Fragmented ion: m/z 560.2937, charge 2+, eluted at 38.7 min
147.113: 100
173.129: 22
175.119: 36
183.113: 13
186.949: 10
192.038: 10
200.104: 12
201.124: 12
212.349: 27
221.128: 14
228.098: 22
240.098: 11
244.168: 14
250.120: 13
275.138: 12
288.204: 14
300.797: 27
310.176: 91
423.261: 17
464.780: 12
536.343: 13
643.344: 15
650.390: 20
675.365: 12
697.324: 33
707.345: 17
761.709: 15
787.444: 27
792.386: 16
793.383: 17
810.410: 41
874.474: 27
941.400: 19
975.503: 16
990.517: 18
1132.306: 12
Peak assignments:
ion	m/z
y1	147.113
y2	310.176
y3	423.261
y4	536.343
y5	650.390
y6	787.444
y7	874.474
b7	697.324
b8	810.410
b3-H2O	228.098
b8-NH3	793.383
Best match: GSTSHNLLYK
How sure: confident, 99%
Other contenders: nothing close
Calculated monoisotopic mass: 1118.5720 Da
Mass error: +0.7 ppm
Explained intensity: 50%
Cleavages seen: 7 of 9
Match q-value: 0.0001
From protein: Apolipoprotein B-100 (Apob, Q7TMA5)
Residues: 1917-1926
Species: Rattus norvegicus
Stretches of unproven order: G1-T3

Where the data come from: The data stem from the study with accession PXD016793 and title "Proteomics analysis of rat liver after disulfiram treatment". The origin of the sample is Rattus norvegicus. Recorded for this sample: strain: Sprague-Dawley; material: liver; treatment: disulfiram; dose: 100 mg/kg body weight; medium: standard diet; time: 12 weeks. Peptides were produced with trypsin as the protease. Spectra were acquired by HCD fragmentation; the instrument was Q Exactive.